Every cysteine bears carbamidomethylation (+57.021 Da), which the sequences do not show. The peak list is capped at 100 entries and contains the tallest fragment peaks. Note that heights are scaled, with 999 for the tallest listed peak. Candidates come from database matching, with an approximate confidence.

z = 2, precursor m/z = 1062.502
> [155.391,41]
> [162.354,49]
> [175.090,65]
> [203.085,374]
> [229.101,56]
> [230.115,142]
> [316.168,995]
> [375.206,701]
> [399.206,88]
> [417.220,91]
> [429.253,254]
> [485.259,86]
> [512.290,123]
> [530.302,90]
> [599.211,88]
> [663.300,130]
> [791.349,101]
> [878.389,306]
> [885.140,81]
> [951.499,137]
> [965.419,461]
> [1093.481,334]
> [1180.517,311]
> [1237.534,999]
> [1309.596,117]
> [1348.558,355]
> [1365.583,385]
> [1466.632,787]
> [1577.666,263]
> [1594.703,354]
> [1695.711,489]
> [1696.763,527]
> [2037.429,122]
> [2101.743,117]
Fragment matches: 175.090 a2, 203.085 b2, 229.101 internal PM, 230.115 internal TQ, 316.168 b3, 375.206 y3, 429.253 b4, 485.259 y4-H2O, 512.290 b5-H2O, 530.302 b5, 663.300 y5, 791.349 y6, 878.389 y7, 965.419 y8, 1093.481 y9, 1180.517 y10, 1237.534 y11, 1348.558 y12-NH3, 1365.583 y12, 1466.632 y13, 1577.666 y14-NH3, 1594.703 y14
Assignment: MALLTQTQGSQSSQCQPMK [0.99]
Explained intensity: 80%
Cleavages seen: 14 of 18
Protein: Zinc finger protein with KRAB and SCAN domains 4 (ZKSCAN4, Q969J2)
Species: Homo sapiens
Stretches of unproven order: M1-A2, C15-Q16, P17-K19

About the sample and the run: The analysed material came from Homo sapiens. Conditions of this sample: strain: U2OS; treatment: hydroxyurea; time: 24 h; extract: His10-SUMO-2 conjugate purification (denaturing). For digestion, trypsin was used. Fragmentation = HCD.